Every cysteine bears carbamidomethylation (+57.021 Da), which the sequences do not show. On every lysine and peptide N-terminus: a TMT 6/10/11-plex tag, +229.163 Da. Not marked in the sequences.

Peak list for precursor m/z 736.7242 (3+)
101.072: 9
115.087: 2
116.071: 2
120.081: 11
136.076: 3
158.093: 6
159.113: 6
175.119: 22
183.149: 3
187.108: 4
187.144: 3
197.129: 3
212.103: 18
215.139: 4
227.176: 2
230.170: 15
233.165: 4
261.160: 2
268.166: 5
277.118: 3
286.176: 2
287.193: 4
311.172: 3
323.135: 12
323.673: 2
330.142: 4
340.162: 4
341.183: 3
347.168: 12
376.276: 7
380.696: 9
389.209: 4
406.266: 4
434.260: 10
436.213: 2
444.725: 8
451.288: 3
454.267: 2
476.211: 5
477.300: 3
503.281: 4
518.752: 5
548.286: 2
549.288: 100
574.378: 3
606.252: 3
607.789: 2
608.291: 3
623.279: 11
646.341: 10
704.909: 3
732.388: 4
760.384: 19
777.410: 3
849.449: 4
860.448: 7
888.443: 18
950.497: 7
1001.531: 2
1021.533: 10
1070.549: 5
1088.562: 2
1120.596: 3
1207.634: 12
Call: GFDPNQISVATLLFEGDR [secure, 99%]
Modified residues: only the fixed ones
Molecular formula: C96[13C]4H155N24[15N]O31
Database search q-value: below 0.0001
Protein: Alkyldihydroxyacetonephosphate synthase, peroxisomal (Agps, Q8C0I1)
Protein positions: 444-461
Organism: Mus musculus
Neutral mass: 2207.151 Da
Fragment assignments: 101.072 is imm(Q) | 120.081 is imm(F) | 158.093 is y1-NH3+ | 159.113 is int(SV-CO) | 175.119 is y1+ | 187.108 is int(SV) | 187.144 is int(TL-CO) | 197.129 is int(TL-H2O) | 212.103 is int(PN) | 215.139 is int(TL) | 227.176 is int(LL) | 230.170 is whole tag | 233.165 is int(LF-CO) | 261.160 is int(LF) | 268.166 is int(ATL-H2O) | 277.118 is int(FE) | 286.176 is int(ATL) | 287.193 is b1+ | 330.142 is y3-NH3+ | 340.162 is int(PNQ) | 347.168 is y3+ | 406.266 is a2+ | 434.260 is b2+ | 476.211 is y4+ | 549.288 is b3+ | 606.252 is y5-NH3+ | 623.279 is y5+ | 646.341 is b4+ | 732.388 is a5+ | 760.384 is b5+ | 849.449 is y7+ | 860.448 is a6+ | 888.443 is b6+ | 950.497 is y8+ | 1001.531 is b7+ | 1021.533 is y9+ | 1070.549 is b8-H2O+ | 1088.562 is b8+ | 1120.596 is y10+ | 1207.634 is y11+

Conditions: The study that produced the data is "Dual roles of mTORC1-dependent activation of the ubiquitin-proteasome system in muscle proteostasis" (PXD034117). The biological source of the sample is Mus musculus. Sample details: material: skeletal muscle. The sample was digested using trypsin. Instrument used: Q Exactive HF.